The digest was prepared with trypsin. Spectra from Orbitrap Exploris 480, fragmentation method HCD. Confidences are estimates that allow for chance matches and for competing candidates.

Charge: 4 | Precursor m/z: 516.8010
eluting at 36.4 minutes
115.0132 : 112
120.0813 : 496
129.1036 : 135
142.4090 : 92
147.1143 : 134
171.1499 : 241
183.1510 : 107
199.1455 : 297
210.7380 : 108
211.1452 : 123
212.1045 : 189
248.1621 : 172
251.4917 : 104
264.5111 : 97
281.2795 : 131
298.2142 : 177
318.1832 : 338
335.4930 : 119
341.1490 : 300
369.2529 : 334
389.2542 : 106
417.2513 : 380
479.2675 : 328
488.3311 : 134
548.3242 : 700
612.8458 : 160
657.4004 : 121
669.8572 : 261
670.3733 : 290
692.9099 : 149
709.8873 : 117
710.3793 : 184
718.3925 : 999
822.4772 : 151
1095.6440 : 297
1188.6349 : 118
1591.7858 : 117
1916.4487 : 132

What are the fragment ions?
147.11: y1 +K
248.16: y2 +T
1095.64: y9
548.32: y9 2+
612.85: y10 2+ +E
669.86: y11 2+ +N
718.39: y12 2+ +P
479.27: y12 3+
199.15: b2 +VV
298.21: b3 +V
369.25: b4 +A
129.10: y1-H2O
709.89: y12-NH3 2+
171.15: a2
183.15: internal IP-CO
211.15: internal IP
212.10: internal PN
318.18: internal VAF
341.15: internal PNE
417.25: internal VVAF
120.08: immonium F

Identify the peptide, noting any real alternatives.
VVVAFIPNEPPRWPTLTK, very strong

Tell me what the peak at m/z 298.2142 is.
The annotation at m/z 298.2142 is b3, which stands for the first 3 residues (VVV), charge 1+.